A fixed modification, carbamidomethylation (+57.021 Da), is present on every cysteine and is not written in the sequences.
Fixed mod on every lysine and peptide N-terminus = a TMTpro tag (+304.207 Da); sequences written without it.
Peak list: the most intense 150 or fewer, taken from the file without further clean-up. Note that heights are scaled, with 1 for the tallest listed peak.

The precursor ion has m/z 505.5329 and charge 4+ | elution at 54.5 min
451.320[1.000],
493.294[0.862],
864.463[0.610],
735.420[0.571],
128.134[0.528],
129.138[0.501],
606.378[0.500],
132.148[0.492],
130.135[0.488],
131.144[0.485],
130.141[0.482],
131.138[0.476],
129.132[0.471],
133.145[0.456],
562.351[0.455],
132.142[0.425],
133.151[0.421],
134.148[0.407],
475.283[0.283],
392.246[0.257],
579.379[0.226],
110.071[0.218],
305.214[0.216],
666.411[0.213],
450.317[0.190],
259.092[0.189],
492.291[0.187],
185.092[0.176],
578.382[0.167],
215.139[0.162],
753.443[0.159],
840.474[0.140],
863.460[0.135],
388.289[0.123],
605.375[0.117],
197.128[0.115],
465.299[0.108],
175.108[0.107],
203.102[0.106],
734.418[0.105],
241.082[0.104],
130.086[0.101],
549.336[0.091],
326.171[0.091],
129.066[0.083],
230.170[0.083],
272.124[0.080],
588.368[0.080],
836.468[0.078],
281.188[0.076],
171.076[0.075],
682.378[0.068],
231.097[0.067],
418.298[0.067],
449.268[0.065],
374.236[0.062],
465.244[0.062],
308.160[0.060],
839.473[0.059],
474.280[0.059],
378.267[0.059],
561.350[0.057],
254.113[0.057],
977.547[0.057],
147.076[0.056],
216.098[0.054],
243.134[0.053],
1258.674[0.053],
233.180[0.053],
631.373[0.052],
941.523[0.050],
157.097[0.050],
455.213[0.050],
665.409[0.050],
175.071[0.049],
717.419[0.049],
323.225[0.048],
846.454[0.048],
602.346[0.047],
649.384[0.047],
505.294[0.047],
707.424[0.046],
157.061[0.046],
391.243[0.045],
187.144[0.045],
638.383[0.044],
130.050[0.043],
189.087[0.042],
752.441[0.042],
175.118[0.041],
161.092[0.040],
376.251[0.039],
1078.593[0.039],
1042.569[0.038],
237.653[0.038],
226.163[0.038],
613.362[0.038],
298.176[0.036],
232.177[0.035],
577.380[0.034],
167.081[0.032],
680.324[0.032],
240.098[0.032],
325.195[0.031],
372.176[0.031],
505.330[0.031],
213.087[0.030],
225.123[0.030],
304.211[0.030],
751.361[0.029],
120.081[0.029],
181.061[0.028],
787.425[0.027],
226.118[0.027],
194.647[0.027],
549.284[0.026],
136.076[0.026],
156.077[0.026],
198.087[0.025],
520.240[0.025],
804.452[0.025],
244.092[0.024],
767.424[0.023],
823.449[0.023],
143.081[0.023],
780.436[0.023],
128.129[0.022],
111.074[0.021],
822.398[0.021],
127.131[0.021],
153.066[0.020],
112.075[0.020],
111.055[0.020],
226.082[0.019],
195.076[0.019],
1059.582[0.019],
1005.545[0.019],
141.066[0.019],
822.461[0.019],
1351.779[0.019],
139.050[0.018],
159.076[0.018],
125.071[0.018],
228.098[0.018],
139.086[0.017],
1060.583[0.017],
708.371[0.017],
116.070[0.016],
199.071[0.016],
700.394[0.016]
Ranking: {"STIEEITTSSSQK": 0.99}
PTMs: only the fixed ones
Formula: C73[13C]14H149N17[15N]4O32
Calculated monoisotopic mass: 2018.1029 Da
Error: -0.2 ppm
Share of listed intensity explained: 76%
Backbone bonds with an ion: 12 of 12
Source protein: Alpha-internexin (Ina, P23565)
Protein's organism: Rattus norvegicus
Observed mass: 2018.102 Da
Annotated peaks:
y1	451.320
b2	493.294
b5	864.463
b4	735.420
reporter	128.134
reporter	129.138
b3	606.378
reporter	132.148
reporter	130.135
reporter	131.144
reporter	130.141
reporter	131.138
reporter	129.132
reporter	133.145
y2-NH3	562.351
reporter	132.142
reporter	133.151
reporter	134.148
b2-H2O	475.283
b1	392.246
y2	579.379
whole tag	305.214
y3	666.411
internal-EE	259.092
internal-TT-H2O	185.092
a3	578.382
internal-TI	215.139
y4	753.443
y5	840.474
internal-TI-H2O	197.128
a2	465.299
internal-TT-CO	175.108
internal-TT	203.102
internal-EE-H2O	241.082
b3-H2O	588.368
a5	836.468
internal-TS-H2O	171.076
internal-EE-CO	231.097
b6	977.547
internal-SS-CO	147.076
internal-SQ	216.098
internal-IE	243.134
y6	941.523
internal-SS	175.071
b5-H2O	846.454
y3-NH3	649.384
a4	707.424
internal-SS-H2O	157.061
internal-TI-CO	187.144
internal-TS	189.087
internal-TS-CO	161.092
b7	1078.593
y7	1042.569
y1++	226.163
y3-NH3++	325.195
internal-IEE	372.176
internal-IE-H2O	225.123
internal-SQ-H2O	198.087
y5-NH3	823.449
reporter	128.129
reporter	127.131
y5-H2O	822.461

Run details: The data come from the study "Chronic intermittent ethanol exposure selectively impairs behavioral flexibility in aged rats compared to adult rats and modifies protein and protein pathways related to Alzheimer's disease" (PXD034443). This sample is of Rattus norvegicus origin. Experimental condition: material: hippocampus; time: aged (70 weeks old at start); tmt mix: ethanol gavage and water gavage rats; fraction: 24. The enzyme used for digestion was trypsin. Mass spectrometer: Q Exactive HF.